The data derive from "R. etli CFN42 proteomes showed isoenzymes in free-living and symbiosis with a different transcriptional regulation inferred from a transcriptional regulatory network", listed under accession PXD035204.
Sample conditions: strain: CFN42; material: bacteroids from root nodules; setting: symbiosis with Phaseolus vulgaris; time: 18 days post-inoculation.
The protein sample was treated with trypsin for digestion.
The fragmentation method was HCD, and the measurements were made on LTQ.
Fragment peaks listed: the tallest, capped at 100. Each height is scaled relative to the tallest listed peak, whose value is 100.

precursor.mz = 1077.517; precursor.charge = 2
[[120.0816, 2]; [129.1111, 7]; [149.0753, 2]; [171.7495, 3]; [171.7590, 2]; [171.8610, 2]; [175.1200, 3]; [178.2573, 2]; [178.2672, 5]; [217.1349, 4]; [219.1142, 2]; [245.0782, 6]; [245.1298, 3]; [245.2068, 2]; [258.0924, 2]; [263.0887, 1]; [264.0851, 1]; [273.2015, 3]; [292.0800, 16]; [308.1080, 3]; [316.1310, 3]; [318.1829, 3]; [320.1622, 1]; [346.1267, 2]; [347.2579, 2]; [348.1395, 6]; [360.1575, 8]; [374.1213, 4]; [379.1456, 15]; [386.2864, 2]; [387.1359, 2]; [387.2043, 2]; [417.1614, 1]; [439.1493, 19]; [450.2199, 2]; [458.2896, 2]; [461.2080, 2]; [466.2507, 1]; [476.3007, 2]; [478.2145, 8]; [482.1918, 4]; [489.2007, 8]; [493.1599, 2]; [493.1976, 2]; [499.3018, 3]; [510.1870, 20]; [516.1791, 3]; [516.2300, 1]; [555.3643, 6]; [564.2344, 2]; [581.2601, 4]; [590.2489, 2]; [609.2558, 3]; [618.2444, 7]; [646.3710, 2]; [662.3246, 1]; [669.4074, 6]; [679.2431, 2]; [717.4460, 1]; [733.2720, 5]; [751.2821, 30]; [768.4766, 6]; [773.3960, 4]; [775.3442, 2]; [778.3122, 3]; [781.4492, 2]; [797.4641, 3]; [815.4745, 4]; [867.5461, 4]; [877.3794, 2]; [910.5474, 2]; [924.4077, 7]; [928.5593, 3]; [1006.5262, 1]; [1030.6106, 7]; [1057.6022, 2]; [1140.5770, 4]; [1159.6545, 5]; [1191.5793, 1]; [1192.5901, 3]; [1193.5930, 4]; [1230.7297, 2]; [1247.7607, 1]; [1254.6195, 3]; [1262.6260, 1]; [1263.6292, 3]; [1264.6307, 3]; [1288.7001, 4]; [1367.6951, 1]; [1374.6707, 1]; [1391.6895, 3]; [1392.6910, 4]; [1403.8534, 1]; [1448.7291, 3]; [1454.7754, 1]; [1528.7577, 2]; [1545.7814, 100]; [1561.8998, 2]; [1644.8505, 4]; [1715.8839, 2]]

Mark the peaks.
120.0816 = Imm-F | 175.1200 = y1 | 219.1142 = int. FA | 258.0924 = int. PC(+57.02) | 264.0851 = a2 | 292.0800 = b2 | 308.1080 = int. C(+57.02)F | 318.1829 = int. FAV | 379.1456 = int. C(+57.02)FA | 387.1359 = int. PC(+57.02)E | 439.1493 = b3 | 478.2145 = int. C(+57.02)FAV | 482.1918 = a4 | 510.1870 = b4 | 516.1791 = int. PC(+57.02)EE | 555.3643 = y5 | 581.2601 = a5 | 609.2558 = b5 | 669.4074 = y6 | 679.2431 = int. PC(+57.02)EEY | 768.4766 = y7 | 773.3960 = y13^2 | 778.3122 = int. PC(+57.02)EEYV | 867.5461 = y8 | 1030.6106 = y9 | 1159.6545 = y10 | 1288.7001 = y11 | 1448.7291 = y12 | 1528.7577 = y13-17 | 1545.7814 = y13 | 1644.8505 = y14 | 1715.8839 = y15

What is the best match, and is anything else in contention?
MC(+57.02)FAVPC(+57.02)EEYVVNPVLAR
Confidence: secure, 99%
Likely interfering peptide: VYGLDNVQAGEMVEFPGGIR [z=2] - 320.1622 = b3 | 499.3018 = y5 | 646.3710 = y6 | 1262.6260 = y12